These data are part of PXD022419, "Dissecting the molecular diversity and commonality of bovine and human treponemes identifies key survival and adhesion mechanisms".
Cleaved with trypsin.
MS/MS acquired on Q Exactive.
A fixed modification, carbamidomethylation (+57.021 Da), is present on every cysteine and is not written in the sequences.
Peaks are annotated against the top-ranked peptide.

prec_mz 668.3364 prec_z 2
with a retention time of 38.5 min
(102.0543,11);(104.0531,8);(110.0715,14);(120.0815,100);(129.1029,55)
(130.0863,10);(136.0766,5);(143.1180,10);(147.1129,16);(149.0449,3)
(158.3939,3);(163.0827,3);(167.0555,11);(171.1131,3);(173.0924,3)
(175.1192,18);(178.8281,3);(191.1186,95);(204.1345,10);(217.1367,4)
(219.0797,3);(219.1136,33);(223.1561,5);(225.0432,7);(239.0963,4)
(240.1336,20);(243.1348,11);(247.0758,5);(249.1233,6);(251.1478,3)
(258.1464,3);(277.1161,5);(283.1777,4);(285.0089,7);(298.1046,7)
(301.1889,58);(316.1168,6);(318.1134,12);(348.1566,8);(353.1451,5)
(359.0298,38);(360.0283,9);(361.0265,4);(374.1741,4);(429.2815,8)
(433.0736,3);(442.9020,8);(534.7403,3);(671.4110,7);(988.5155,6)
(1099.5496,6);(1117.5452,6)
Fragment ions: y1 147.1129, y2 204.1345, y3 301.1889, y4 429.2815, y6 671.4110, y9 988.5155, b2 219.1136, b3 348.1566, y1-H2O 129.1029, y1-NH3 130.0863, y3-H2O 283.1777, y10-H2O 1099.5496, a2 191.1186, internal-DM-CO 219.0797, internal-EK-H2O 240.1336, internal-LE 243.1348, internal-DM 247.0758, internal-EK 258.1464, internal-EAD-H2O 298.1046, internal-EAD 316.1168, internal-ADM 318.1134, internal-MLE 374.1741, imm. E 102.0543, imm. M 104.0531, imm. F 120.0815
Proposed peptides:
  AFEADMLEKPGK - 99%